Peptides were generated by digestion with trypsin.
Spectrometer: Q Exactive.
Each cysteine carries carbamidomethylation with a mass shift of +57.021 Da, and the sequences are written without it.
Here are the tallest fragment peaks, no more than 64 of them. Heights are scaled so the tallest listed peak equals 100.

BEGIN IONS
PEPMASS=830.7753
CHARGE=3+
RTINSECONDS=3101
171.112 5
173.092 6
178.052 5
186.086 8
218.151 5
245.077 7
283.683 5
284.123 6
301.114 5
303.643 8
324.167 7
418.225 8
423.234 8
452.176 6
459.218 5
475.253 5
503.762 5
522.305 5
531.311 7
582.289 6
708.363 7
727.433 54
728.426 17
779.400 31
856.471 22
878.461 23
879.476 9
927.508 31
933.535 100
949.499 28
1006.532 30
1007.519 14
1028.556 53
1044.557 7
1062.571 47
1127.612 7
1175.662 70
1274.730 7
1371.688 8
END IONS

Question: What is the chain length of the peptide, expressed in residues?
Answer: 25 amino acid residues.

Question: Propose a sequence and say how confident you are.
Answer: VSHVVGEAVAGLEDVTAEPVLAEAK (0.99)

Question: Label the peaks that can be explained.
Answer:
727.433	y7
1028.556	y10
927.508	y9
779.400	b8
1006.532	b11
949.499	b10
878.461	b9
856.471	y8
423.234	b4
418.225	y4
1371.688	y13
708.363	b7
324.167	b3
531.311	y5
245.077	internal-ED
1127.612	y11
173.092	internal-TA
475.253	b10^2
503.762	b11^2
522.305	b5
218.151	y2
171.112	internal-AV
Another precursor seems to contribute: GQDSVLEPLFSAGTLK, 2+, precursor 831.44. Ions: b2 186.086, b3 301.114, y9 933.535, y10 1062.571, y11 1175.662, y12 1274.730